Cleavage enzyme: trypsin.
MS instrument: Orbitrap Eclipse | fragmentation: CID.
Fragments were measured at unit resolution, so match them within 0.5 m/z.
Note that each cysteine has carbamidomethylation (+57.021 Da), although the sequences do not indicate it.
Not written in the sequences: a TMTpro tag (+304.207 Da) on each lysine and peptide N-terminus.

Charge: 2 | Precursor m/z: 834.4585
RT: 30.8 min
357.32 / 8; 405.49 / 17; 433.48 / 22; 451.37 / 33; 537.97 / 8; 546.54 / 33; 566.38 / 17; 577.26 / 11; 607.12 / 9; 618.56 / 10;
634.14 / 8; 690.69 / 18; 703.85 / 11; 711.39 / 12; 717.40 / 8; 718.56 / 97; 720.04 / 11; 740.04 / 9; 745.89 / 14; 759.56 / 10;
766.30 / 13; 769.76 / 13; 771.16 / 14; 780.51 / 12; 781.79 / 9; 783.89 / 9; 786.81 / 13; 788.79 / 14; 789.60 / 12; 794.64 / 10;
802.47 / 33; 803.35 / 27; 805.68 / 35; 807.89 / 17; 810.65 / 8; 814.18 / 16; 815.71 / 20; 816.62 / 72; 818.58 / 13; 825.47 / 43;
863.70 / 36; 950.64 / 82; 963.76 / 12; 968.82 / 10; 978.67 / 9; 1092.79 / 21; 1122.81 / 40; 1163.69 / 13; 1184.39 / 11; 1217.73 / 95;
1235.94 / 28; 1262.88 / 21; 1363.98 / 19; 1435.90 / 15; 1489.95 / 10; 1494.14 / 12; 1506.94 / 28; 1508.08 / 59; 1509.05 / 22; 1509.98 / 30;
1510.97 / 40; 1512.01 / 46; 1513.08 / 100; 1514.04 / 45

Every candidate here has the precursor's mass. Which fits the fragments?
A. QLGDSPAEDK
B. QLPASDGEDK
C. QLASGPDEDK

Answer: A

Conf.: 99%
Marked peaks: b4 at 718.56, b9 at 1217.73, y6 at 950.64, p-H2O++ at 825.47, y8 at 1122.81, y5 at 863.70, b5 at 805.68, y1 at 451.37, b2 at 546.54, y9 at 1235.94, b1 at 433.48, a1 at 405.49, y2 at 566.38, y9++ at 618.56